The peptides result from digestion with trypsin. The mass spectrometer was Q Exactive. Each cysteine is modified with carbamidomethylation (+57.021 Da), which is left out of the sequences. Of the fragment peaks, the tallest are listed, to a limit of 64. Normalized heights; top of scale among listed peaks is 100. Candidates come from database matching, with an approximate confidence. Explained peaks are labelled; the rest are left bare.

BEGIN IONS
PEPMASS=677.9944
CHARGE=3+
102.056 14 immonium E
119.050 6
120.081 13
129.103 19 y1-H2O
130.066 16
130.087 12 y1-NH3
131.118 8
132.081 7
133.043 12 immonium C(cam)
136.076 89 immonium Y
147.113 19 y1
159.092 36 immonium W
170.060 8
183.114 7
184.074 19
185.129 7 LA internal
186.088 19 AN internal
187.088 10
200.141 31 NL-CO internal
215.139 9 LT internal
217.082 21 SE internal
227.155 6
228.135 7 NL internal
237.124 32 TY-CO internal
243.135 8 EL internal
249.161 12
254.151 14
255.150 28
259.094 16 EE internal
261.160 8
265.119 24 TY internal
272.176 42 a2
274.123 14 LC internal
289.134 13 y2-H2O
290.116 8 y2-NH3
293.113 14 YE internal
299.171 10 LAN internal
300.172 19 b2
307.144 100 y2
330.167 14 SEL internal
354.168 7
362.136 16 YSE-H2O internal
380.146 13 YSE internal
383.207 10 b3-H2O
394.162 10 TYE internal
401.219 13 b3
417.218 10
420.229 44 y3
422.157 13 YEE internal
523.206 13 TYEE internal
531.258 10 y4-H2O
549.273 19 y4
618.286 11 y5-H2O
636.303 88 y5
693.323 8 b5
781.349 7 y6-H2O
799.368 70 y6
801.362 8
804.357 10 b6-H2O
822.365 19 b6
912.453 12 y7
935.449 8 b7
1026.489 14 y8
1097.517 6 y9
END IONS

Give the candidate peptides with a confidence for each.
  WLTYEELANLYSELCK | 99%

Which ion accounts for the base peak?
That's y2 at m/z 307.144, in other words the last 2 residues (CK), charge 1+.